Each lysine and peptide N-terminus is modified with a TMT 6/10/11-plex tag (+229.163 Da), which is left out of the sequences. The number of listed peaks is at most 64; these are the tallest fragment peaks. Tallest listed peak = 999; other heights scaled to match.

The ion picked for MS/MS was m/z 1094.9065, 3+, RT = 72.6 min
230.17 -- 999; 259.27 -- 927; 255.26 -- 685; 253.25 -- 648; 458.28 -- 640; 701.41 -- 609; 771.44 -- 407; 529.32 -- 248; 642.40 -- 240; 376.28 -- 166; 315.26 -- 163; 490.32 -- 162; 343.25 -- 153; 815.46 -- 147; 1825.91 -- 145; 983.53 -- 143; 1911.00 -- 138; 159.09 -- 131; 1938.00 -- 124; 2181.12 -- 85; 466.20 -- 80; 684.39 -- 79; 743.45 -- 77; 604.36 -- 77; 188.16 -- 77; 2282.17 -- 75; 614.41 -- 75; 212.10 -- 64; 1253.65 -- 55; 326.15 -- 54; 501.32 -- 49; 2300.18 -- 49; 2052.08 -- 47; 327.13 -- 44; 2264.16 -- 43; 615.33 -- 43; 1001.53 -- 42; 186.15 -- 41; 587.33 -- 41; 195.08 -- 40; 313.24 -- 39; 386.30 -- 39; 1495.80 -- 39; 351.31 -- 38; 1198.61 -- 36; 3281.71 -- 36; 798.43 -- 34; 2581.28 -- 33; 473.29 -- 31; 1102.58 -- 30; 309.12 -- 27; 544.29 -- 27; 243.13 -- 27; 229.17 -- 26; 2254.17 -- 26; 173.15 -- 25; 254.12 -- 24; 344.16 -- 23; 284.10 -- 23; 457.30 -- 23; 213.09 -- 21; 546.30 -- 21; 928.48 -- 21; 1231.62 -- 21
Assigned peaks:
ion	m/z
y1 +K	376.28
y2 +N	490.32
y3 +N	604.36
y4 +P	701.41
y5 +N	815.46
y6 +W	1001.53
y7 +T	1102.58
y8 +E	1231.62
y18	2300.18
b1 +L	343.25
b2 +D	458.28
b3 +A	529.32
b4 +L	642.40
b5 +E	771.44
b7 +PD	983.53
b11	1495.80
b15	1825.91
b17 +LI	2052.08
b18 +E	2181.12
b19 +T	2282.17
y2-17	473.29
y3-17	587.33
y4-17	684.39
y5-17	798.43
b19-18	2264.16
a1	315.26
a3	501.32
a4	614.41
a5	743.45
a19	2254.17
int(NP)	212.10
int(PD)	213.09
int(LE)	243.13
int(NPN)	326.15
int(PDN)	327.13
imm W	159.09
tag ion	230.17
Proposed peptide: LDALEPDNRIESEGGLIETWNPNNK - 0.99
PTMs: only the fixed ones
Elemental formula: C137[13C]8H230N36[15N]2O48
Calculated monoisotopic mass: 3281.6934 Da
Intensity explained: 62%
Bonds covered: 16 of 24
Neutral mass: 3281.698 Da
Order taken from the database: P6-D7, N8-E11, S12-G15

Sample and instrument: The sample was taken from Lathyrus oleraceus subsp. oleraceus. Recorded for this sample: material: seed protein isolate. Proteolysis: trypsin. Tandem mass spectra were obtained on Q Exactive.